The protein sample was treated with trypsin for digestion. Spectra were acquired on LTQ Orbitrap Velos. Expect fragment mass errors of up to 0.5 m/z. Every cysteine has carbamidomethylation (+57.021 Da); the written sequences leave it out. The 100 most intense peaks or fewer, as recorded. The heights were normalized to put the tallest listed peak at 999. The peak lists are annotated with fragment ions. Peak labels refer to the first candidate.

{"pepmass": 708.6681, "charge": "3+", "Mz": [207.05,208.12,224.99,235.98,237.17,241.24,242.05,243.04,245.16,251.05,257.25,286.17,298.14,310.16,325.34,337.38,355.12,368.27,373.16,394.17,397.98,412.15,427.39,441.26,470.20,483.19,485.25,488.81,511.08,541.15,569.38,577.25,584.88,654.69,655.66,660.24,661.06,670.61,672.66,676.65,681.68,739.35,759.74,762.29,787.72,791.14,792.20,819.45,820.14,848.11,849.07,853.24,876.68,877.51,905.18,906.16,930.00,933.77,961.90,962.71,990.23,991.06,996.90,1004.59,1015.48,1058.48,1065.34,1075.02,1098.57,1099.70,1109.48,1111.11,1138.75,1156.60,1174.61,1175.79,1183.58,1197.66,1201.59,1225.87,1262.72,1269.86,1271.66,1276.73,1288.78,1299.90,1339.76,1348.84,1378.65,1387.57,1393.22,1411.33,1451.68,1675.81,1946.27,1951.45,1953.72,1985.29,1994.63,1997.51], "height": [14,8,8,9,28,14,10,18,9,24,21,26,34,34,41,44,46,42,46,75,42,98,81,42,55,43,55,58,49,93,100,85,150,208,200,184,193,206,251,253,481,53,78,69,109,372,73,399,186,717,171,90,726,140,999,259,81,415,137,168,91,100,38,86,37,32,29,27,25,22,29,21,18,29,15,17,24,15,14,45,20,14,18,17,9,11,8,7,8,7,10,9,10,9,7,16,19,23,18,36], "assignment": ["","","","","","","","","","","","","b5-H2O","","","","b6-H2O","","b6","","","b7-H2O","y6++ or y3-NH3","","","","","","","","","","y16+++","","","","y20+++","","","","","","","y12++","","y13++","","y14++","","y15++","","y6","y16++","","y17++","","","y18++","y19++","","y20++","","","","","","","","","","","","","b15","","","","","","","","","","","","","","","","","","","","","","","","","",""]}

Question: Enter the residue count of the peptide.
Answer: Residue count: 22.

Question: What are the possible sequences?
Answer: SGGGGGGGGGNVQTIDDFM(+15.99)LRR (99%)